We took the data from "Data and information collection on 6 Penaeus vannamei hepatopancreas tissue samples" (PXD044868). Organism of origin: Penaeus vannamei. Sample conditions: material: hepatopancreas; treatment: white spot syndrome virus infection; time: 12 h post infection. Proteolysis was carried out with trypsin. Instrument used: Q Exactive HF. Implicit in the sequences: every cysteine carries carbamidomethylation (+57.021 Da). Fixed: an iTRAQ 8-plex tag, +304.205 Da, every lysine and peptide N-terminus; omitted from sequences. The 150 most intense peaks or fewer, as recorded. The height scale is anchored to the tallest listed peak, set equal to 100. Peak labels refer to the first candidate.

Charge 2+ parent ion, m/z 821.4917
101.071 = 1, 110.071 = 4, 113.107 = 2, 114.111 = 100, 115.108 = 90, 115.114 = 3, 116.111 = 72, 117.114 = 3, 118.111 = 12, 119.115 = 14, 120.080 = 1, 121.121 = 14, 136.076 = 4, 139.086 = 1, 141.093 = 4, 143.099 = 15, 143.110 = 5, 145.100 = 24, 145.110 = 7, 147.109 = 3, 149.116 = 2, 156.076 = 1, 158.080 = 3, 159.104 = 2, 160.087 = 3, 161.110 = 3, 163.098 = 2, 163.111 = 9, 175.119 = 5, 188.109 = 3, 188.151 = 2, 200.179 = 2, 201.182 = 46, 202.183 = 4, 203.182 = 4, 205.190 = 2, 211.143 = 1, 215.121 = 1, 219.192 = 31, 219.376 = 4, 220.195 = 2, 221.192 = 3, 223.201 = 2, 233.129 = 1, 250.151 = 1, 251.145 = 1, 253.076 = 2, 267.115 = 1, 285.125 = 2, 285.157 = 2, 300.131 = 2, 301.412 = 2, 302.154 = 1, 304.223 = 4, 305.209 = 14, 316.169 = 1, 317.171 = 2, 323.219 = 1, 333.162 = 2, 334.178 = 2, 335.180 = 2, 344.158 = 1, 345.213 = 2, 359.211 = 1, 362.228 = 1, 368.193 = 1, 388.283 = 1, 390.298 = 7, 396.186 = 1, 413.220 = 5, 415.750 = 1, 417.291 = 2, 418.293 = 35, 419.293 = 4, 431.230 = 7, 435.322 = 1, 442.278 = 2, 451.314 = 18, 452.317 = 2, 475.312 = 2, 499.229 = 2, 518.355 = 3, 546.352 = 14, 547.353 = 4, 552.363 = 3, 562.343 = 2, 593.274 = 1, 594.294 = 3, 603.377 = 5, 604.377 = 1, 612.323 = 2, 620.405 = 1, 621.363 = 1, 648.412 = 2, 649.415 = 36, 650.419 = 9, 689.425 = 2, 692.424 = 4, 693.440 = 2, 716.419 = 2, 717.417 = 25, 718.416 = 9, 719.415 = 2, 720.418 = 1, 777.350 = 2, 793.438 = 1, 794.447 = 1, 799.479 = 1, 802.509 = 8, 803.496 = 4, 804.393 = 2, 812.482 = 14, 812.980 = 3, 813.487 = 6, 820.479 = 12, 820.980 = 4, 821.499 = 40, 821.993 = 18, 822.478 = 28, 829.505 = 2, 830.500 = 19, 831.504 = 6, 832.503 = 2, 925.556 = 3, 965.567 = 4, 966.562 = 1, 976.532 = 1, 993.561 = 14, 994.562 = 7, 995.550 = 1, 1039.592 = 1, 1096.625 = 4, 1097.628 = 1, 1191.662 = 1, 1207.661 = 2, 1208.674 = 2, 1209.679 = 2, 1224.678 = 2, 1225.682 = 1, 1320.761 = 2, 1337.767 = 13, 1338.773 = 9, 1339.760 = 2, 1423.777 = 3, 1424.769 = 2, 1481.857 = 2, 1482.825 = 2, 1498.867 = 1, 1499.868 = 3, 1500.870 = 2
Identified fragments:
- 451.31: y1 +K
- 552.36: y2 +T
- 649.42: y3 +P
- 812.48: y4 +Y
- 925.56: y5 +I
- 1096.63: y7 +GN
- 1224.68: y8 +Q
- 418.29: b1 +L
- 546.35: b2 +Q
- 603.38: b3 +G
- 717.42: b4 +N
- 830.50: b5 +I
- 993.56: b6 +Y
- 1191.66: b8 +PT
- 1207.66: y8-NH3
- 976.53: b6-NH3
- 390.30: a1
- 518.36: a2
- 689.43: a4
- 802.51: a5
- 965.57: a6
- 285.16: internal GNI
- 300.13: internal QGN
- 101.07: imm(Q)
- 136.08: imm(Y)
- 305.21: whole tag
- 113.11: tag reporter
- 114.11: tag reporter
- 115.11: tag reporter
- 115.11: tag reporter
- 116.11: tag reporter
- 117.11: tag reporter
- 118.11: tag reporter
- 119.12: tag reporter
- 121.12: tag reporter
- 419.29: b1 isotope
- 452.32: y1 isotope
- 547.35: b2 isotope
- 604.38: b3 isotope
- 650.42: y3 isotope
- 718.42: b4 isotope
- 719.42: b4 2nd isotope
- 720.42: b4 3rd isotope
- 813.49: y4 isotope
- 831.50: b5 isotope
- 832.50: b5 2nd isotope
- 966.56: a6 isotope
- 994.56: b6 isotope
- 1097.63: y7 isotope
- 1208.67: y8-NH3 isotope
- 1209.68: y8-NH3 2nd isotope
- 1225.68: y8 isotope
Proposed peptide: LQGNIYPTK, very strong, 99%
Mods: only the fixed ones; Calculated mass: 1640.9711 Da; Mass error: -1.4 ppm; Bond coverage: 8 of 8; Source protein: Crustacyanin subunit A (C7M84_019482, A0A423SEM4); Location: 92-100